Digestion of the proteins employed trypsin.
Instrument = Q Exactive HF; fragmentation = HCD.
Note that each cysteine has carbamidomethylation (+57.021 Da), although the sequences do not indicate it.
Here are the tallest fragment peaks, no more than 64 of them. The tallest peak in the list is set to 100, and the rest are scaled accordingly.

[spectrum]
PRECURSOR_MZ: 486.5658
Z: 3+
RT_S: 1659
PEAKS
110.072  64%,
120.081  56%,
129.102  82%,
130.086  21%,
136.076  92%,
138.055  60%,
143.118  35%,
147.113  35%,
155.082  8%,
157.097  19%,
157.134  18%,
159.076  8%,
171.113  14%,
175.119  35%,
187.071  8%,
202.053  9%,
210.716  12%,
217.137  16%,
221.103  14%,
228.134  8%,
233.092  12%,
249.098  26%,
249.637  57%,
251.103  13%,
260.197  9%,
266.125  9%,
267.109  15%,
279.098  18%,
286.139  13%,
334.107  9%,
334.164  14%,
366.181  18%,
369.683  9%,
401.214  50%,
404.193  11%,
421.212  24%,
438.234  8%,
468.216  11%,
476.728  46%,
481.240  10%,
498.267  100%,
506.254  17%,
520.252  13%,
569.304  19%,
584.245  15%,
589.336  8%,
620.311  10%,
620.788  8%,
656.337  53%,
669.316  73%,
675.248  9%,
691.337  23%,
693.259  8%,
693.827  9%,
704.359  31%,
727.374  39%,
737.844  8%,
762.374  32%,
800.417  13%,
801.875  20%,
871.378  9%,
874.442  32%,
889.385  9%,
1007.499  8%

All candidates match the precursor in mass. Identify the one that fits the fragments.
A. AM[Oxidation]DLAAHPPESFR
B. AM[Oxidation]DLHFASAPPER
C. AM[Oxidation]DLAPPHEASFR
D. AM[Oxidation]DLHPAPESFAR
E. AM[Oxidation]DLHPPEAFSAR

Answer: B

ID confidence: near certain, 99%
Annotated peaks:
110.072 → immonium H
120.081 → immonium F
155.082 → b2-CH4SO
175.119 → y1
249.637 → y4^2
334.107 → b3
366.181 → int. DLH
401.214 → y3
481.240 → y4-NH3
498.267 → y4
506.254 → y9^2
520.252 → b5-CH4SO
569.304 → y5
584.245 → b5
620.311 → y11^2
656.337 → y6
693.827 → y12^2
727.374 → y7
871.378 → b8-H2O
874.442 → y8
889.385 → b8